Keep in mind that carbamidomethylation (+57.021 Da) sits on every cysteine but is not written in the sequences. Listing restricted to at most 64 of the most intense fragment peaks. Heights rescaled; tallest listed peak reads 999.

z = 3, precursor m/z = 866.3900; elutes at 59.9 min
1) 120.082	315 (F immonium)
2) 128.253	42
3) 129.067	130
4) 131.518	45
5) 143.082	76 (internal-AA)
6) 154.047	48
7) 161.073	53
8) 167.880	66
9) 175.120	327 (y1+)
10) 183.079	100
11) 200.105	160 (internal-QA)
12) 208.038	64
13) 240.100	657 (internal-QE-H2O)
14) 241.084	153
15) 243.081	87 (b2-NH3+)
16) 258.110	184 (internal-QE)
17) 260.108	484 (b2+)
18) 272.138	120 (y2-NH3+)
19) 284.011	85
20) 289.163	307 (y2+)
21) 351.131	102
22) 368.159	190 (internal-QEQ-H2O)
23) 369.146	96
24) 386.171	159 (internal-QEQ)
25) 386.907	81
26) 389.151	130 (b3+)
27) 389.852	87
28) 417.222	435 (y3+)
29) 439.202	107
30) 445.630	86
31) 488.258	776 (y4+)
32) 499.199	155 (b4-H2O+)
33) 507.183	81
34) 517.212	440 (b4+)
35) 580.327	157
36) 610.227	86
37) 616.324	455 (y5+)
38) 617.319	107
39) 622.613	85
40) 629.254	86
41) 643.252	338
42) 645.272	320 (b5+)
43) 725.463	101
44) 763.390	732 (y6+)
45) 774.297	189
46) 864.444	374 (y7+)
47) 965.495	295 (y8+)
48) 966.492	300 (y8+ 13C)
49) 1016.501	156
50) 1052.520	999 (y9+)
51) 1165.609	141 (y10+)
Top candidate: MQEQQMQEQAAQLSTTFQAQNR isolated at M+1
Confidence in the match: very low, 25%
Competing matches: MQEQQMQEQ(deam)AAQLSTTFQAQNR [very low, 20%]; MQEQQMQ(deam)EQAAQLSTTFQAQNR [very low, 20%]; MQEQQMQEQAAQ(deam)LSTTFQAQNR [very low, 20%]
Observed mass: 2596.148 Da (M+1 peak)

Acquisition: The biological source of the sample is Homo sapiens. Digest: trypsin. How were the ions fragmented? By HCD.